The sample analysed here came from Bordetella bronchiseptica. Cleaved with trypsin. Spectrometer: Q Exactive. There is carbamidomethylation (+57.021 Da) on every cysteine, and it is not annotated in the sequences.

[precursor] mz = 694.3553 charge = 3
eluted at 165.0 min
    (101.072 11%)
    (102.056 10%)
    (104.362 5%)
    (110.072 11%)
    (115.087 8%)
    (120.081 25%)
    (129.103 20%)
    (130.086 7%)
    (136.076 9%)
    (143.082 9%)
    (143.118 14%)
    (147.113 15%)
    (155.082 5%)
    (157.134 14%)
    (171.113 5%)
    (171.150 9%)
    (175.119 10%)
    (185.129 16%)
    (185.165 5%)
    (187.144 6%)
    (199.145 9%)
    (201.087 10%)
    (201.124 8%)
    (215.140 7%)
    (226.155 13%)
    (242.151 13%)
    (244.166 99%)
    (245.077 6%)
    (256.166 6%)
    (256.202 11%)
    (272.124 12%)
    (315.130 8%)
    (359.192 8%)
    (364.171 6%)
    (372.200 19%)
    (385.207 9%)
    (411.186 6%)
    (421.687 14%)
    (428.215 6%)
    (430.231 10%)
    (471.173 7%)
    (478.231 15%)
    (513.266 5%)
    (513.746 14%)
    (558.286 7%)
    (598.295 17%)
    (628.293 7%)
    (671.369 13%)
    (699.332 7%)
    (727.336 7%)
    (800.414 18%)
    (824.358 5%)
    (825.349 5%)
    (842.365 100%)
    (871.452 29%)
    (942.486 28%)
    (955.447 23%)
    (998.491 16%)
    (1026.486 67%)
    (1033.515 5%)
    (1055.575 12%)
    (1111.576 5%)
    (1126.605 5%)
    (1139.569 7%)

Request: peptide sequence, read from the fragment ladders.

The precursor ion (m/z 694.3553, charge 3+) has a neutral mass of 2080.044 Da.

y ladder as read from the C-terminus, with water plus a proton (19.018) as the base:
y1 147.113: +128.095 = K
y2 244.166: +97.053 = P
y3 359.192: +115.026 = D
y4 430.231: +71.039 = A
y5 558.286: +128.055 = Q
y6 671.369: +113.083 = L/I
y7 800.414: +129.045 = E
y8 871.452: +71.038 = A
y9 942.486: +71.034 = A
y10 1055.575: +113.089 = L/I
y11 1126.605: +71.030 = A
Delta (MH+ - last y): 954.45 = a gap (residues unknown)

Start at 1.007 (a proton) and follow the b series from the N-terminus:
b? 372.200: +371.193 = a gap (residues unknown)
b? 598.295: +226.095 = possibly E + P
b? 727.336: +129.041 = E
b? 842.365: +115.029 = D
b? 955.447: +113.082 = L/I
b? 1026.486: +71.039 = A
b? 1139.569: +113.083 = L/I

From these steps alone: [371.193][226.095]EDLALAAELQADPK. Leu and Ile weigh the same, so both are written L.

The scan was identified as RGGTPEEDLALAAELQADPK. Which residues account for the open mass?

RGGT weighs 371.192, for the gap of 371.193.
PE weighs 226.095, for the gap of 226.095.
Calculated mass 2080.044 Da; observed 2080.044 Da.

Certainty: 99%
Peak labels: 101.072 (Q immonium), 102.056 (E immonium), 115.087 (int AA-CO), 129.103 (y1-H2O), 130.086 (y1-NH3), 143.082 (int AA), 147.113 (y1), 157.134 (int LA-CO), 185.129 (int LA), 201.087 (int AE), 226.155 (y2-H2O), 242.151 (int LQ), 244.166 (y2), 245.077 (int ED), 256.166 (int ALA), 272.124 (int AAE), 315.130 (int QAD), 359.192 (y3), 364.171 (b7^2), 372.200 (b4), 385.207 (int LAAE), 421.687 (b8^2), 428.215 (int LQAD), 430.231 (y4), 471.173 (int PEED), 478.231 (b9^2), 513.746 (b10^2), 558.286 (y5), 598.295 (b6), 671.369 (y6), 727.336 (b7), 800.414 (y7), 824.358 (b8-H2O), 842.365 (b8), 871.452 (y8), 942.486 (y9), 955.447 (b9), 998.491 (a10), 1026.486 (b10), 1055.575 (y10), 1111.576 (a11), 1126.605 (y11), 1139.569 (b11)